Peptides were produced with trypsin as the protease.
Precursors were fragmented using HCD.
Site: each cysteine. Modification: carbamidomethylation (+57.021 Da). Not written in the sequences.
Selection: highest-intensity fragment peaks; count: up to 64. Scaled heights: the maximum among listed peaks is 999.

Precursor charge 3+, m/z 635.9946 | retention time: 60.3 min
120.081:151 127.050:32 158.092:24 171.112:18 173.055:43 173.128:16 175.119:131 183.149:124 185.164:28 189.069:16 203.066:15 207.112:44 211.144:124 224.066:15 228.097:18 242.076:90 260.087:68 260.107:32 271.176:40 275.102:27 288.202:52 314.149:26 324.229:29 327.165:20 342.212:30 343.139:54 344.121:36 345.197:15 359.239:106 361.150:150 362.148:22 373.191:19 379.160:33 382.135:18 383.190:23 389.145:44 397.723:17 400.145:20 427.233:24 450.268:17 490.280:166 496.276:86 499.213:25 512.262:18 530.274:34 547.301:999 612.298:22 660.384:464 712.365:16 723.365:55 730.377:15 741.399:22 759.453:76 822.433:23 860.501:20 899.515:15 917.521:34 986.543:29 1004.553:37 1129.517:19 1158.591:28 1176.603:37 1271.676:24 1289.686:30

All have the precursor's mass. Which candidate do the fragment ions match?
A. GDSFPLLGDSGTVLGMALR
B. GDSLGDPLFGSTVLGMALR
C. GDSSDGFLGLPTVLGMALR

Choose A, GDSFPLLGDSGTVLGMALR. In terms of matched b and y ions, the counts are 15 for A, 11 for B and 10 for C.

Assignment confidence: 0.99
Identified fragments:
* 120.081 = immonium F
* 158.092 = y1-NH3+
* 171.112 = internal LG
* 173.055 = b2+
* 175.119 = y1+
* 183.149 = internal PL-CO
* 189.069 = internal GM
* 203.066 = internal DS
* 211.144 = internal PL
* 242.076 = b3-H2O+
* 260.087 = b3+
* 260.107 = internal GMA
* 271.176 = y2-NH3+
* 288.202 = y2+
* 324.229 = internal PLL
* 342.212 = y3-NH3+
* 359.239 = y3+
* 373.191 = internal LGMA
* 389.145 = b4-H2O+
* 490.280 = y4+
* 496.276 = internal PLLGD
* 530.274 = y5-NH3+
* 547.301 = y5+
* 660.384 = y6+
* 712.365 = b7-H2O+
* 730.377 = b7+
* 759.453 = y7+
* 860.501 = y8+
* 899.515 = y9-H2O+
* 917.521 = y9+
* 986.543 = y10-H2O+
* 1004.553 = y10+
* 1129.517 = b12-H2O+
* 1158.591 = y12-H2O+
* 1176.603 = y12+
* 1271.676 = y13-H2O+
* 1289.686 = y13+